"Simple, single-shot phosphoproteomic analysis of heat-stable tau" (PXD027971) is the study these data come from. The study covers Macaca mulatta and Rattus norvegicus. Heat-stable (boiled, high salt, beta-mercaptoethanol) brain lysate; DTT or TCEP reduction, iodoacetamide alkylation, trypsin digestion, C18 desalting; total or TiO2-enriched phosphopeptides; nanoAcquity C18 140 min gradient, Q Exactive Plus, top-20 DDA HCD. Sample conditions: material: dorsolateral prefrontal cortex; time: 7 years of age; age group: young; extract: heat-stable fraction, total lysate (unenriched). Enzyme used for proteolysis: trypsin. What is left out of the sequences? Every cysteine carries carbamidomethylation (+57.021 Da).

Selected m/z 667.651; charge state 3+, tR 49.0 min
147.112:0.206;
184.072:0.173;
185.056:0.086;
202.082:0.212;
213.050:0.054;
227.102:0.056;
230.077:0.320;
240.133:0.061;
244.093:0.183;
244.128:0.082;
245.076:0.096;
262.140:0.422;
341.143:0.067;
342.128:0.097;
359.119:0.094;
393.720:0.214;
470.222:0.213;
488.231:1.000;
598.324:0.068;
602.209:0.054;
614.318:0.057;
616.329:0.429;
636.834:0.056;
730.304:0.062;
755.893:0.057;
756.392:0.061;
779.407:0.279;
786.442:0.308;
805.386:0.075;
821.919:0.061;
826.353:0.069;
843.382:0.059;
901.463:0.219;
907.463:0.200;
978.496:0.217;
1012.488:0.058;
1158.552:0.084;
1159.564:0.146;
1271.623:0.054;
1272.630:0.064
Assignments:
ion	m/z
y1	147.112
y2	262.140
y4	488.231
y5	616.329
y7	786.442
y7^2	393.720
y8	901.463
y10	1158.552
y11	1271.623
y14^2	821.919
b2	230.077
b3	359.119
b5	602.209
b6	730.304
b7	843.382
y2-18	244.128
y4-18	470.222
y5-18	598.324
y9-17	1012.488
y13-17^2	755.893
b2-17	213.050
b7-17	826.353
a2	202.082
int. PE	227.102
int. DQ	244.093
int. DE	245.076
int. PED	342.128
y13-17^2+i	756.392
y11+i	1272.630
Candidates, best first: {"NDEDQKIEQDGIKPEDK": "99%"}
PTMs: none; Theoretical neutral mass: 1999.9334 Da; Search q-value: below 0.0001; Observed mass: 1999.931 Da